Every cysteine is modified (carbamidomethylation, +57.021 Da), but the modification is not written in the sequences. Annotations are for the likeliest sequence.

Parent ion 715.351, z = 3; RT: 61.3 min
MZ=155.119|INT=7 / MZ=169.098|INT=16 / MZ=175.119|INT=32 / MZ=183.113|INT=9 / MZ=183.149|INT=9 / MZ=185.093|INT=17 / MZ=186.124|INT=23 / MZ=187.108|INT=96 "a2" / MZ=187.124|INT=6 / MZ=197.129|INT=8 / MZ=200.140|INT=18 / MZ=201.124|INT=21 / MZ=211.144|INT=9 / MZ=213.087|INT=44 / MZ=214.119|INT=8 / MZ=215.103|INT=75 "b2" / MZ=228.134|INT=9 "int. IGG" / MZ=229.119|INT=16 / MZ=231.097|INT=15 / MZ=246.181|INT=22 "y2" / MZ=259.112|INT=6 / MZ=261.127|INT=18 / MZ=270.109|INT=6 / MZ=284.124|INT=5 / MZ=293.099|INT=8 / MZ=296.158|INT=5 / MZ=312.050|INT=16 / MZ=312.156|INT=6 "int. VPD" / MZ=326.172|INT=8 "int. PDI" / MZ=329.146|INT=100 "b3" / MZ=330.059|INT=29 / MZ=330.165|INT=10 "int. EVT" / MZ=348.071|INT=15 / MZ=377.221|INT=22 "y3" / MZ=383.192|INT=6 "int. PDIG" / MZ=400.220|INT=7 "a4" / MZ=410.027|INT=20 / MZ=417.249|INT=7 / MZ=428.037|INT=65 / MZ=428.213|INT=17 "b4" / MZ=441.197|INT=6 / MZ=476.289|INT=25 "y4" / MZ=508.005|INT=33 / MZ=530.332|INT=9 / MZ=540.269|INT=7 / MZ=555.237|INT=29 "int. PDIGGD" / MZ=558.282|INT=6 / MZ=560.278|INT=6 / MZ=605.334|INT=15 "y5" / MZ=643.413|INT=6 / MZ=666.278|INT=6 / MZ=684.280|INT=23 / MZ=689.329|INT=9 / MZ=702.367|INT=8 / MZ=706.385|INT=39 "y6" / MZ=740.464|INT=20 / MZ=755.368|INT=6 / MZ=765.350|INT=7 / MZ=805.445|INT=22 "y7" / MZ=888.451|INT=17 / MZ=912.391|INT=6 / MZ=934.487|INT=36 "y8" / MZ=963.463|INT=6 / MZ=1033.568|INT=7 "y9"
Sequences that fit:
1. DVNVPDIGGDEVEVTEVMVK (0.99)
Formula: C91H150N22O35S
Bond coverage: 11 of 19
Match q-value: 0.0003
Order taken from the database: D1-V2, P5-E11, V19-K20

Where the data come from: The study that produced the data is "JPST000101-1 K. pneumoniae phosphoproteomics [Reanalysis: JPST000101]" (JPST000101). Organism: Klebsiella pneumoniae. Sample conditions: extract: phosphopeptide enrichment. The digestion used trypsin. The mass spectrometer used for acquisition was TripleTOF 5600.